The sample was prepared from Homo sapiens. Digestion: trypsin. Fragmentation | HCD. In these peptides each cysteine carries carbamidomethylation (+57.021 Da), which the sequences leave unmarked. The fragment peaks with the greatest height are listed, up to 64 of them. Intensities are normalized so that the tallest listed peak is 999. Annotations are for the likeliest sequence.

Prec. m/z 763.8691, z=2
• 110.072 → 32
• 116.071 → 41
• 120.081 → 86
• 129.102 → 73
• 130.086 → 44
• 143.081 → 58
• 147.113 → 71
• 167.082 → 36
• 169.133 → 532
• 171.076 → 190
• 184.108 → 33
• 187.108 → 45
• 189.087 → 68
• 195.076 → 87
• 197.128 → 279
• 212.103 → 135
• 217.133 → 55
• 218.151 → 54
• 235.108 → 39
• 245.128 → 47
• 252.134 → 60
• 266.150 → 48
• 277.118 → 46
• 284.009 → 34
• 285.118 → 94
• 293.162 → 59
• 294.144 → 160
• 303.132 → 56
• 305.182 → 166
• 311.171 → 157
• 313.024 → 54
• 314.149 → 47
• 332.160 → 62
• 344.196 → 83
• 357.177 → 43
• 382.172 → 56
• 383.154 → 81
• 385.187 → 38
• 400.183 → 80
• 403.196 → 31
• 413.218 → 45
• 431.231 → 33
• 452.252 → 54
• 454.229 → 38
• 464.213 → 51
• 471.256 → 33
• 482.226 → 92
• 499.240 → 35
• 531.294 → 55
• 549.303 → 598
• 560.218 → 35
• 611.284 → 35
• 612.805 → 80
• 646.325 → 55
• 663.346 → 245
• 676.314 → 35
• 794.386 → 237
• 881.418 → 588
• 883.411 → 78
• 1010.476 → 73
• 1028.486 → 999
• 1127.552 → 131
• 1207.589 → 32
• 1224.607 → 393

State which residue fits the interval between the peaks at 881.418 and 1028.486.
The peaks are 147.068 apart, matching phenylalanine (F) with residue mass 147.068.

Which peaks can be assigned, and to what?
120.081 = Imm-F, 129.102 = y1-H2O, 130.086 = y1-NH3, 147.113 = y1, 169.133 = internal PV-CO, 171.076 = b2-H2O, 184.108 = internal NP-CO, 189.087 = b2, 197.128 = internal PV, 212.103 = internal NP, 217.133 = internal PF-CO, 218.151 = y2, 235.108 = internal FS, 245.128 = internal PF, 285.118 = b3-H2O, 303.132 = b3, 305.182 = y3, 311.171 = internal NPV, 314.149 = internal PFS-H2O, 332.160 = internal PFS, 344.196 = internal PVF, 382.172 = b4-H2O, 383.154 = b4-NH3, 400.183 = b4, 403.196 = internal PFSA, 431.231 = internal PVFS, 452.252 = y4, 482.226 = b5-NH3, 531.294 = y5-H2O, 549.303 = y5, 612.805 = y11²⁺, 646.325 = b6, 663.346 = y6, 676.314 = internal PVFSMN, 794.386 = y7, 881.418 = y8, 1010.476 = y9-H2O, 1028.486 = y9, 1127.552 = y10, 1207.589 = y11-NH3, 1224.607 = y11

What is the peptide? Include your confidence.
STNPVFSMNPFSAK (very high, 99%)

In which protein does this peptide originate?
Zinc finger E-box-binding homeobox 2 (ZEB2, O60315), residues 879 to 892.

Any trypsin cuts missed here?
None.

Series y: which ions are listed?
y1, y2, y3, y4, y5, y6, y7, y8, y9, y10 and y11.

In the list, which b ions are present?
b2, b3, b4 and b6.